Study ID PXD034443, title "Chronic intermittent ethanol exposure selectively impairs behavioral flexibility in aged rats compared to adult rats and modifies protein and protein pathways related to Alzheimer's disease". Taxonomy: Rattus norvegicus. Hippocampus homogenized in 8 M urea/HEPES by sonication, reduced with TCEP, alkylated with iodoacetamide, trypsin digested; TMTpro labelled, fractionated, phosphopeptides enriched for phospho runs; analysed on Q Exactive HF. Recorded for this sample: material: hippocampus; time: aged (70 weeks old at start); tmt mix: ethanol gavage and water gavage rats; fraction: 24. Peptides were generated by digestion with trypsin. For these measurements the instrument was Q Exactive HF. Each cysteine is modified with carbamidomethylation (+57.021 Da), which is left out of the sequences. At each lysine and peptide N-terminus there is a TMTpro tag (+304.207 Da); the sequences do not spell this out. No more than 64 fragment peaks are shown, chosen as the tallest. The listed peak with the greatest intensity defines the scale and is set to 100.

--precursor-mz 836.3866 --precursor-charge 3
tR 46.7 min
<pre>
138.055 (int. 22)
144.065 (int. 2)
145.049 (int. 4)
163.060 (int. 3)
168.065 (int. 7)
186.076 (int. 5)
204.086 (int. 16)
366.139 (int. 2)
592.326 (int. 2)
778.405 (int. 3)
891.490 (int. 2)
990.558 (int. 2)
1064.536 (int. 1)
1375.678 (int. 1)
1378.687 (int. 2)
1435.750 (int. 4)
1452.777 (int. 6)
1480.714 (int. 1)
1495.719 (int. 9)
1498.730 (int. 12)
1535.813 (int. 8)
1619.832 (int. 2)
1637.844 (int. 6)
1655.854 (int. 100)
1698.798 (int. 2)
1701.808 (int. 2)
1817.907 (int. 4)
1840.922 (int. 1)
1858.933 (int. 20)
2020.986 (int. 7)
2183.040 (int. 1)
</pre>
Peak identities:
  592.326 b3 +GTE
  778.405 b4 +W
  891.490 b5 +L
  990.558 b6 +V
  138.055 ox HexNAc fragment
  144.065 ox HexNAc fragment
  168.065 ox HexNAc-2H2O
  186.076 ox HexNAc-H2O
  204.086 ox HexNAc
  366.139 ox HexHexNAc
  1452.777 Y0
  1655.854 Y1
  1858.933 Y2
  2020.986 Y3
  2183.040 Y4
Matches:
1. GTEWLVN(+1054.37)SSR (probable)
Elemental formula: C97[13C]7H168N18[15N]2O50 | Monoisotopic mass: 2506.1394 Da | Error: -0.6 ppm | Protein match: Contactin-1 (Cntn1, Q63198) | Residues: 451-460 | Protein's organism: Rattus norvegicus